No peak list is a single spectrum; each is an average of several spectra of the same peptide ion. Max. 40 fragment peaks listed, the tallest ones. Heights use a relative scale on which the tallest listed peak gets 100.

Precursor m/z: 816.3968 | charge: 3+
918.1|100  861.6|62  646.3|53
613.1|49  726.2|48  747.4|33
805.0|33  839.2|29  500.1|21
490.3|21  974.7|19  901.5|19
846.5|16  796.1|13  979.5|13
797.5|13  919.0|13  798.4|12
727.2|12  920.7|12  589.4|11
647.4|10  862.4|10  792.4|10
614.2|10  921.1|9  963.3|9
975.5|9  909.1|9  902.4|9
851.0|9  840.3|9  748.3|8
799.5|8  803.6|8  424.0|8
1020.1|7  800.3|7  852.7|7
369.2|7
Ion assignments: y4 490.3 | y5 589.4 | y6 646.3 | y8 846.5 | y8++ 424.0 | y15++ 805.0 | y16++ 861.6 | y17++ 918.1 | y18++ 974.7 | b4 369.2 | b5 500.1 | b6 613.1 | b7 726.2 | b16++ 851.0 | b17++ 901.5 | b19++ 979.5 | y17-H2O++ 909.1 | b15-H2O++ 792.4 | b18-H2O++ 921.1 | y7 or y14++ 747.4 | b6 13C 614.2 | y6 13C 647.4 | b7 13C 727.2
Leading candidate: Q(-17.03)AADMILLDDNFASIVTGVEEGR (highly likely)
Formula: C105H167N27O38S
Monoisotopic mass: 2446.1686 Da
Bond coverage: 10 of 22

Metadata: The biological source of the sample is Rattus norvegicus. How were the ions fragmented? By CID. Low-resolution MS/MS; allow 0.5 m/z on fragment masses.